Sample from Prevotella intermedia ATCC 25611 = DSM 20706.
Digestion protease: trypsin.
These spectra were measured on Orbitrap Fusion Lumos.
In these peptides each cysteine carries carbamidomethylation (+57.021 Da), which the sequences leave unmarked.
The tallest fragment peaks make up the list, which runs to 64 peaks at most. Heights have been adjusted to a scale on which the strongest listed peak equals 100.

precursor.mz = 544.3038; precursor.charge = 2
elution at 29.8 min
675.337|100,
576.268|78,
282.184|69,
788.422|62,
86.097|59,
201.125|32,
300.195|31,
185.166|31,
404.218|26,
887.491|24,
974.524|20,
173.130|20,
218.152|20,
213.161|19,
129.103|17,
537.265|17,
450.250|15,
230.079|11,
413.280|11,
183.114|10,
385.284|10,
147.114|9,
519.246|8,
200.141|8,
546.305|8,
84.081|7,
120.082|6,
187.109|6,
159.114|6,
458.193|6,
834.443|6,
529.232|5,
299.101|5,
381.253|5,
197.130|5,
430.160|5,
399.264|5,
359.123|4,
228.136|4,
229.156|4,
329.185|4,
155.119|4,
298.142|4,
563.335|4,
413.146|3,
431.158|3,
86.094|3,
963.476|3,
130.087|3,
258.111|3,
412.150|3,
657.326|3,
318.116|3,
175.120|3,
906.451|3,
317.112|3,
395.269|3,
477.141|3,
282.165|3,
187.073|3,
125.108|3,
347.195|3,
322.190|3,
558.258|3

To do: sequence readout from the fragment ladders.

A precursor at m/z 544.3038 with charge 2+ means a neutral mass of 1086.593 Da.

y ladder as read from the C-terminus, with water plus a proton (19.018) as the base:
y1 147.114: +128.096 = K
y2 218.152: +71.038 = A
y3 347.195: +129.043 = E
y4 404.218: +57.023 = G
y5 519.246: +115.028 = D
y6 576.268: +57.022 = G
y7 675.337: +99.069 = V
y8 788.422: +113.085 = L/I
y9 887.491: +99.069 = V
y10 974.524: +87.033 = S
Subtract the last y ion from the whole peptide (MH+): 113.08 = L/I

b series | from N-terminus | start H+ (1.007):
b2 201.125: +200.118 = tentatively L/I + S, or T + V, order unknown
b3 300.195: +99.070 = V
b4 413.280: +113.085 = L/I

LSVIVGDGEAK is the matched peptide, and its calculated mass is 1086.592 Da. The mass differences alone cannot distinguish L from I.

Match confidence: 0.99
Explained peaks: 84.081 is imm K-17, 86.097 is imm L/I, 129.103 is y1-18, 130.087 is y1-17, 147.114 is y1, 159.114 is int(SV-28), 173.130 is a2, 183.114 is b2-18, 185.166 is int(VI-28), 187.073 is int(GE), 187.109 is int(SV), 200.141 is y2-18, 201.125 is b2, 213.161 is int(VI), 218.152 is y2, 230.079 is int(GDG), 258.111 is int(GEA), 282.184 is b3-18, 300.195 is b3, 329.185 is y3-18, 347.195 is y3, 359.123 is int(GDGE), 385.284 is a4, 395.269 is b4-18, 399.264 is int(SVIV), 404.218 is y4, 413.280 is b4, 519.246 is y5, 558.258 is y6-18, 576.268 is y6, 657.326 is y7-18, 675.337 is y7, 788.422 is y8, 887.491 is y9, 974.524 is y10